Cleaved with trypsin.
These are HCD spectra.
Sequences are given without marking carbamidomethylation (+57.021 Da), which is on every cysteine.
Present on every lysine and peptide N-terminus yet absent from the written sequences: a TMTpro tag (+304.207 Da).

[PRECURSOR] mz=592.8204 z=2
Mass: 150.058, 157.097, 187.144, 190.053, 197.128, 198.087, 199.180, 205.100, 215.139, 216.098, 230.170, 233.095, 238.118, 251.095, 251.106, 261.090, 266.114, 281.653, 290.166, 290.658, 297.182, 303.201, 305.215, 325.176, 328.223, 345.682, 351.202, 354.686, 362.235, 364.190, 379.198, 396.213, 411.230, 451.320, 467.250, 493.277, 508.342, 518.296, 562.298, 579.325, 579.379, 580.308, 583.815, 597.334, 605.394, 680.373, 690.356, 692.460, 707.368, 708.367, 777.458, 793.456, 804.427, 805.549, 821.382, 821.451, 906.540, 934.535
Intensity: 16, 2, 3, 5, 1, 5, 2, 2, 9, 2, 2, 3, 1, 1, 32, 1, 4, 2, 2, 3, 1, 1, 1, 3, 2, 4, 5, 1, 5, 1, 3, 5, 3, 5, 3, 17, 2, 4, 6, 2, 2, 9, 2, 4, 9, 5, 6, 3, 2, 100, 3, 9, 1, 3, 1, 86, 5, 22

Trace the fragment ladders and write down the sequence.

Taking the precursor at m/z 592.8204 with its charge of 2+, we get a neutral mass of 1183.626 Da.

Take water plus a proton (19.018) as the start and read the y series from the C-terminus:
y1 150.058: +131.040 = M
y2 251.106: +101.048 = T
y3 364.190: +113.084 = L/I
The last y ion falls 820.44 short of MH+, which corresponds to a gap, left open

b ladder from the N-terminus, baseline proton = 1.007:
b1 362.235: +361.228 = G with the terminal +304.21
b2 493.277: +131.042 = M
b3 580.308: +87.031 = S
b4 708.367: +128.059 = Q
b5 821.451: +113.084 = L/I
b6 934.535: +113.084 = L/I
From: last b ion; to: whole peptide (MH+ - H2O); difference: 232.09 = a gap that fits M + T (order open)

The match is the peptide GMSQLITM. Its calculated mass is 1183.627 Da. Telling L from I takes more than these masses.

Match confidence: 0.99
Annotated peaks:
- y1, 150.06
- int(IT-CO), 187.14
- int(IT-H2O), 197.13
- int(SQ-H2O), 198.09
- int(IT), 215.14
- int(SQ), 216.10
- y2-H2O, 233.10
- y2, 251.11
- intact tag, 305.22
- int(LIT), 328.22
- b1, 362.24
- y3, 364.19
- b2, 493.28
- b3-H2O, 562.30
- b3, 580.31
- parent-H2O++, 583.82
- a4, 680.37
- b4-H2O, 690.36
- b4, 708.37
- a5, 793.46
- b5-NH3, 804.43
- b5, 821.45
- a6, 906.54
- b6, 934.54